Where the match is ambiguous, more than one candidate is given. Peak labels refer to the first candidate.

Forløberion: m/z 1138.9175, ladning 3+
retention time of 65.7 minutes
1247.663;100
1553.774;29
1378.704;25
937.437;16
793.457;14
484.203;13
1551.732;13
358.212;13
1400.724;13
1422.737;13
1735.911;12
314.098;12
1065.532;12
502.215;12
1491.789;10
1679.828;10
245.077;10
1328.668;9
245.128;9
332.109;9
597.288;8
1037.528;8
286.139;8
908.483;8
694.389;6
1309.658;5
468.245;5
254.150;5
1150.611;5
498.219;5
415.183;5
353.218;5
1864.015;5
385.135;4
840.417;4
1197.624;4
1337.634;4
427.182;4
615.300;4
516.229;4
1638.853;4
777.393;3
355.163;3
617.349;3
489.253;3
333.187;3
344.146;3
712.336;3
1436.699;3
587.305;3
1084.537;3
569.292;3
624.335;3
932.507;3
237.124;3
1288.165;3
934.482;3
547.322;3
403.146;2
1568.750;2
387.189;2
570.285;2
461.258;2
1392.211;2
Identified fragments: 333.187 -> y(3) | 547.322 -> y(5) | 694.389 -> y(6) | 793.457 -> y(7) | 908.483 -> y(8) | 1037.528 -> y(9) | 1150.611 -> y(10) | 1247.663 -> y(11) | 624.335 -> y(11)++ | 1378.704 -> y(12) | 1491.789 -> y(13) | 1638.853 -> y(14) | 1735.911 -> y(15) | 1864.015 -> y(16) | 932.507 -> y(16)++ | 1288.165 -> y(22)++ | 1400.724 -> y(24)++ | 286.139 -> b(3) | 415.183 -> b(4) | 502.215 -> b(5) | 615.300 -> b(6) | 840.417 -> b(8) | 1337.634 -> b(12) | 1436.699 -> b(13) | 1551.732 -> b(14) | 1679.828 -> b(15) | 1084.537 -> b(19)++ | 1392.211 -> y(24)-NH3++ | 484.203 -> b(5)-H2O | 597.288 -> b(6)-H2O | 387.189 -> a(4) | 587.305 -> a(6) | 245.077 -> internal DE | 245.128 -> internal PF | 314.098 -> internal DES-H2O | 332.109 -> internal DES | 344.146 -> internal VDE | 355.163 -> internal QPE | 358.212 -> internal PFL | 489.253 -> internal PFLM
Top candidate: AVDESIPQPERDVDKPFLMPIEDVFTITGR 99%
Calculated mass: 3413.7177 Da; Precursor mass error: +3.8 ppm; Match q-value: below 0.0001; Organism: Streptomyces peucetius; Observed mass: 3413.731 Da

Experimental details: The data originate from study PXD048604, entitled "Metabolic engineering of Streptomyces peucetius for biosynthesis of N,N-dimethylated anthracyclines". Material from Streptomyces peucetius subsp. caesius was analysed. The proteins had been digested by trypsin. Peptides were fragmented with HCD and the spectra were recorded on Q Exactive HF.